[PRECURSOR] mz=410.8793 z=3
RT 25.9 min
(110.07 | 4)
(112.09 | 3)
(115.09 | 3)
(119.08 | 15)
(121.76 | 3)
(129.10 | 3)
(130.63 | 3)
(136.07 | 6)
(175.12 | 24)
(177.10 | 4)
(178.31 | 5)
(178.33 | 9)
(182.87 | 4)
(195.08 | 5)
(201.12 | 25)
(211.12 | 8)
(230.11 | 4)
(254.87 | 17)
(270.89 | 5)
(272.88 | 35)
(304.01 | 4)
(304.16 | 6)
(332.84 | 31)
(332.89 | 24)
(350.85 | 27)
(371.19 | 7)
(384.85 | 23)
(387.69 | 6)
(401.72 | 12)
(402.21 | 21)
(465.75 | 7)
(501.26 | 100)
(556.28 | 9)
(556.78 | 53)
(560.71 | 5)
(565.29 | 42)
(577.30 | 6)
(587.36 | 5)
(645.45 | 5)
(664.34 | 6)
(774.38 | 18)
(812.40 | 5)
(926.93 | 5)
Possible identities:
1. TQARPEMLER, probability 99%
Molecular formula: C50H87N17O17S; Precursor error: -2.1 ppm; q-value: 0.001
Fragment assignments: Imm-R-NH3 = 112.09; y1 = 175.12; b2 = 230.11; y2 = 304.16; y6²⁺ = 387.69; y7²⁺ = 465.75; y8²⁺ = 501.26; y9-H2O²⁺ = 556.28; y9-NH3²⁺ = 556.78; y9²⁺ = 565.29; y6 = 774.38

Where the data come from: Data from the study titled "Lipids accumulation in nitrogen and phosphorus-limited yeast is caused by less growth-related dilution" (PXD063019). Species in the dataset: Yarrowia lipolytica and Rhodotorula toruloides. Recorded for this sample: strain: IFO0880; material: cells; method: label-free data-dependent acquisition, Orbitrap Fusion Lumos. The enzyme used for digestion was trypsin. Frag. method: HCD.